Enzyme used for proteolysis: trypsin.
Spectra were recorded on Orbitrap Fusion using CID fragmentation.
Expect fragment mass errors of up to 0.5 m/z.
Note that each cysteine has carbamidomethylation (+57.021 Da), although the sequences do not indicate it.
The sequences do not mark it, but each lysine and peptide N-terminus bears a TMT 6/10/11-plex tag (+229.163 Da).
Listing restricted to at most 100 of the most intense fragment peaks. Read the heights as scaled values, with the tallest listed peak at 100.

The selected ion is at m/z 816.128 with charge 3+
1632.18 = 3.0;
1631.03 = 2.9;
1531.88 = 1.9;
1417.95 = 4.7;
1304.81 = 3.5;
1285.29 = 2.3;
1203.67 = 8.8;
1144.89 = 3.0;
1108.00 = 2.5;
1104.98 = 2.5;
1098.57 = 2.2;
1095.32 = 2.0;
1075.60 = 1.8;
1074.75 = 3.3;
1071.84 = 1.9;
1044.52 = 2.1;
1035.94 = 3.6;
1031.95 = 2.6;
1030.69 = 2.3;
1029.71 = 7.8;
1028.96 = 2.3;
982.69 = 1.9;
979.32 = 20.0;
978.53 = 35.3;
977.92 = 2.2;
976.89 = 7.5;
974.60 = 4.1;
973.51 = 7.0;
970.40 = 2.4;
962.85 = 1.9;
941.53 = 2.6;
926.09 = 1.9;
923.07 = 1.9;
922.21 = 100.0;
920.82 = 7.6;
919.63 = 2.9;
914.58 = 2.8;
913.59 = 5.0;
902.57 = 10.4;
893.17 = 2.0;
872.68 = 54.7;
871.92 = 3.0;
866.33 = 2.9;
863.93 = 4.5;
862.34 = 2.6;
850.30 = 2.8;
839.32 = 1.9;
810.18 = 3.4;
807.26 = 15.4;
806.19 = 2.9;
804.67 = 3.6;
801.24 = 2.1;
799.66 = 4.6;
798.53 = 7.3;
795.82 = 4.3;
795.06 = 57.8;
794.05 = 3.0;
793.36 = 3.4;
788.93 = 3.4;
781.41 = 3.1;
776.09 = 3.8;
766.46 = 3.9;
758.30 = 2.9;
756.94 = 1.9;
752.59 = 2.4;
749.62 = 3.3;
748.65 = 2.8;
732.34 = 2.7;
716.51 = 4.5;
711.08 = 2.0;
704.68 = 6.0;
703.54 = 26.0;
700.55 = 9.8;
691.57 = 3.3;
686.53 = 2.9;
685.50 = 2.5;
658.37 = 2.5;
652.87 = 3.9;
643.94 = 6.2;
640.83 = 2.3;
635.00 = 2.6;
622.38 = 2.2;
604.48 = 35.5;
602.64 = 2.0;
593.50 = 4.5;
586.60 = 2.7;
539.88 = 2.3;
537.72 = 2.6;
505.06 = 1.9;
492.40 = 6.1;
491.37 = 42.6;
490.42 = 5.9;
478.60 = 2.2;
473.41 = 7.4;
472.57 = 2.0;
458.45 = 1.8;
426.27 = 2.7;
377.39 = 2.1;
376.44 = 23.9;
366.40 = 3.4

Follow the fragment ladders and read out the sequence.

Precursor m/z 816.128 at 3+ works out to 2445.362 Da neutral mass.

y ladder as read from the C-terminus, with water plus a proton (19.018) as the base:
y1 376.44: +357.42 = K(+229.16)
y2 491.37: +114.93 = D
y3 604.48: +113.11 = L/I
y4 703.54: +99.06 = V
y 1029.71: +326.17 = a mass that would fit Y + Y
The whole peptide (MH+) lies 1416.66 above the last y ion, matching an unread stretch

Starting from a proton (1.007), the b series reads from the N-terminus:
b 716.51: +715.50 = tentatively E + K(+229.16), after taking off the terminal +229.16, order unknown
b 902.57: +186.06 = tentatively W, or A + D, or E + G, or S + V, order unknown
b 973.51: +70.94 = A
b 1074.75: +101.24 = T
b 1203.67: +128.92 = E
b 1304.81: +101.14 = T
b 1417.95: +113.14 = L/I
b 1531.88: +113.93 = N
b 1631.03: +99.15 = V

The complement of y 703.54 lies 112.81 from b 1631.03: L/I

Result: [715.50 Da][186.06 Da]ATETLNVLVLDK, incomplete where a mass is shown. Leu and Ile weigh the same, so both are written L.

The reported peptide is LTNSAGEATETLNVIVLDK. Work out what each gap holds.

715.50 Da is (+229.16)-LTNSA, whose residues add up to 715.407.
186.06 Da is GE, whose residues add up to 186.064.
Total: 2445.373 Da calculated, 2445.362 Da from the precursor.

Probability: 99%
Peak identities:
ion	m/z
y1	376.44
y2	491.37
y3	604.48
y4	703.54
y7	1029.71
b5	716.51
b7	902.57
b8	973.51
b9	1074.75
b10	1203.67
b11	1304.81
b11^2+	652.87
b12	1417.95
b13	1531.88
b13^2+	766.46
b14	1631.03
b15^2+	872.68
b16^2+	922.21
b17^2+	978.53
y2-H2O	473.41
y4-H2O	685.50
y4-NH3	686.53
b12-H2O^2+	700.55
b14-H2O^2+	807.26
y1 13C	377.39
y2 13C	492.40
y4 13C	704.68
b8 13C	974.60
y7 13C	1030.69
b9 13C	1075.60
b14 13C	1632.18